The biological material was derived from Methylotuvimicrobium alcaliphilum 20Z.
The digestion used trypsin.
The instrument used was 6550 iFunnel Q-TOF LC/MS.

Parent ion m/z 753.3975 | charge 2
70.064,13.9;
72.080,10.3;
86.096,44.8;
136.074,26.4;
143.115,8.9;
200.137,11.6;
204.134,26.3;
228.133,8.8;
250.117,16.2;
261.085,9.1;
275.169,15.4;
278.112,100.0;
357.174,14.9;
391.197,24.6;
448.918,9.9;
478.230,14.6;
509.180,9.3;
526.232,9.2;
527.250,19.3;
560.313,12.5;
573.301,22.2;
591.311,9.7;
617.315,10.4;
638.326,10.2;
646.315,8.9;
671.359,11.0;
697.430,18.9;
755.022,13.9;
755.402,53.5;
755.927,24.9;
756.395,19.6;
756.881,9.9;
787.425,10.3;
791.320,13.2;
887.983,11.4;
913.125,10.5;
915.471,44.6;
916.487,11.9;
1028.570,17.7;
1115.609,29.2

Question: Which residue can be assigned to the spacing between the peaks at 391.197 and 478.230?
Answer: They sit 87.033 apart, and that matches serine (S) (residue mass 87.032).

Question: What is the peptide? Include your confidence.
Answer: YNISLGAGLNEVAGK
Probability: 99%

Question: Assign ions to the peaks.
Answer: 204.134 y2 | 275.169 y3 | 617.315 y6 | 787.425 y8 | 1028.570 y11 | 1115.609 y12 | 278.112 b2 | 391.197 b3 | 478.230 b4 | 591.311 b5 | 261.085 b2-17 | 573.301 b5-18 | 250.117 a2 | 200.137 internal-NI-28 | 228.133 internal-NI | 357.174 internal-LNE | 72.080 immonium V | 86.096 immonium L/I | 136.074 immonium Y

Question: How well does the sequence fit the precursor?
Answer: Calc. m/z 753.4016, error -5.4 ppm.

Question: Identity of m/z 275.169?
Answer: The signal at m/z 275.169 is annotated y3: the last 3 residues (AGK), charge 1+.

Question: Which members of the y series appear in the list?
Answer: y2, y3, y6, y8, y11 and y12.